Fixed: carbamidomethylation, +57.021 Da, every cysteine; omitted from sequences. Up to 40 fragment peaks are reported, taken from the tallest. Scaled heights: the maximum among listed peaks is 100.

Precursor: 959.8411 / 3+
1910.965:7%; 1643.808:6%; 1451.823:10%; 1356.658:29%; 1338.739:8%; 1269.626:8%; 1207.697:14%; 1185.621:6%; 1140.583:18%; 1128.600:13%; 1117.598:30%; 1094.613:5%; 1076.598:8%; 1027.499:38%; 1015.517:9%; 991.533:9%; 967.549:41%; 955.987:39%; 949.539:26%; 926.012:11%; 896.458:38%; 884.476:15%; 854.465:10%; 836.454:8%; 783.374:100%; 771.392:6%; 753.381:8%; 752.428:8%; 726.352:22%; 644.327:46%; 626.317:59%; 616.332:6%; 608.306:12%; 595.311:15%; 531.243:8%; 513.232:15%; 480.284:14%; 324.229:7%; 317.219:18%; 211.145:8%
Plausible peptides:
1. AATEGTIPLIPGISTVSELMLGMDYGLK, secure
PTMs: none; Calculated mass: 2876.4915 Da; Error: +3.5 ppm; Cleavages seen: 15 of 27; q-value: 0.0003
Assigned peaks:
| m/z | ion |
|---|---|
| 317.219 | y3 +GLK |
| 480.284 | y4 +Y |
| 595.311 | y5 +D |
| 726.352 | y6 +M |
| 783.374 | y7 +G |
| 896.458 | y8 +L |
| 1027.499 | y9 +M |
| 1140.583 | y10 +L |
| 1269.626 | y11 +E |
| 1356.658 | y12 +S |
| 1643.808 | y15 +STV |
| 1910.965 | y18 +PGI |
| 955.987 | y18²⁺ |
| 1117.598 | y21²⁺ +PLI |
| 531.243 | b6 |
| 644.327 | b7 +I |
| 854.465 | b9 +PL |
| 967.549 | b10 +I |
| 513.232 | b6-H2O |
| 626.317 | b7-H2O |
| 836.454 | b9-H2O |
| 949.539 | b10-H2O |
| 616.332 | a7 |
| 211.145 | IP internal |
| 324.229 | IPL internal |

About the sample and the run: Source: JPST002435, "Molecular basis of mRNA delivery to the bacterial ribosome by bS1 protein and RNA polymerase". The sample originates from Escherichia coli. Experimental condition: fraction: peptide SEC fraction 5. Digest: trypsin. Instrument: Orbitrap Fusion Lumos, HCD.